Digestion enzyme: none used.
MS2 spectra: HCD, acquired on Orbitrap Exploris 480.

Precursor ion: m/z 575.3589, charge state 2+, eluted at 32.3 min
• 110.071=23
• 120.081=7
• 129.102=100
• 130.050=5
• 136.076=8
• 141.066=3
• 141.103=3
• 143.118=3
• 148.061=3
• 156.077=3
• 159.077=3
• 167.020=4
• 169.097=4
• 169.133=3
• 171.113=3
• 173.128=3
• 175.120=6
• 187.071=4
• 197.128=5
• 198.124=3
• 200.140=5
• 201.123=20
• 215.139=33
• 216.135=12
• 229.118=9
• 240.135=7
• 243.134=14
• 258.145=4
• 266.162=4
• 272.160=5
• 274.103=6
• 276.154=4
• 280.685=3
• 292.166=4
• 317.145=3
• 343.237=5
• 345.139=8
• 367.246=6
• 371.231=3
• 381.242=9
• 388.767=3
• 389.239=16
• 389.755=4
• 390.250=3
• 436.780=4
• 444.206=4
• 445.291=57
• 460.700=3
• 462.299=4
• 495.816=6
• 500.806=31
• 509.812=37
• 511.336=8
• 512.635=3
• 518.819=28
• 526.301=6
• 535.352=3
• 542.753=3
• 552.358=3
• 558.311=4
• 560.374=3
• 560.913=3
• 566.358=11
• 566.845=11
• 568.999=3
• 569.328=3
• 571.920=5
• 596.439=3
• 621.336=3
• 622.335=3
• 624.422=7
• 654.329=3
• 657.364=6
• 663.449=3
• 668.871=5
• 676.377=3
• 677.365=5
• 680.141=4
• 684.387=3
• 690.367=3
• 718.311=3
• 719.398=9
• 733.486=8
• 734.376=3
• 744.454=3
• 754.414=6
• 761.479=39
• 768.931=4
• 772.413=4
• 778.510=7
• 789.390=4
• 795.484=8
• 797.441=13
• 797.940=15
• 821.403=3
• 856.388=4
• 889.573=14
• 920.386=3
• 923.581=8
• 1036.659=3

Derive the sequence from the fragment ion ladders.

Neutral precursor mass: 1148.703 Da, from m/z 575.3589 at charge 2+.

Reading from the C-terminal end, the y series starts at water plus a proton (19.018):
y? 389.239: +370.221 = residues left unassigned
y? 526.301: +137.062 = H
y? 795.484: +269.183 = a gap, perhaps L/I + R
y? 923.581: +128.097 = K
y? 1036.659: +113.078 = L/I
Going from the last y ion to the whole peptide (MH+): 113.05 = A with the terminal +42.01

b ladder from the N-terminus, baseline proton = 1.007:
b? 511.336: +510.329 = residues left unassigned
b? 624.422: +113.086 = L/I
b? 761.479: +137.057 = H
b? 889.573: +128.094 = K
What is left from the last b ion to MH+ less water: 242.13 = a gap, perhaps E + L/I, or K + N

From b 511.336, y 795.484 and the neutral mass: 156.10 = R

From these steps alone: [+42.0106]-ALKRLHK{242.13}. I and L are not distinguished.

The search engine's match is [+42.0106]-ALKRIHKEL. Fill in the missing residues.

242.13: EL, 242.127 by calculation
Peptide mass: 1148.703 Da (calculated).

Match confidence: very strong
Labelled peaks: 389.239 is y3 +KEL, 526.301 is y4 +H, 795.484 is y6 +RI, 923.581 is y7 +K, 1036.659 is y8 +L, 511.336 is b4, 624.422 is b5 +I, 761.479 is b6 +H, 381.242 is b6++, 889.573 is b7 +K, 445.291 is b7++, 509.812 is b8++ +E, 243.134 is y2-H2O, 371.231 is y3-H2O, 744.454 is b6-NH3, 436.780 is b7-NH3++, 500.806 is b8-H2O++, 733.486 is a6, 566.358 is p-H2O++, 566.845 is p-NH3++, 110.071 is immonium H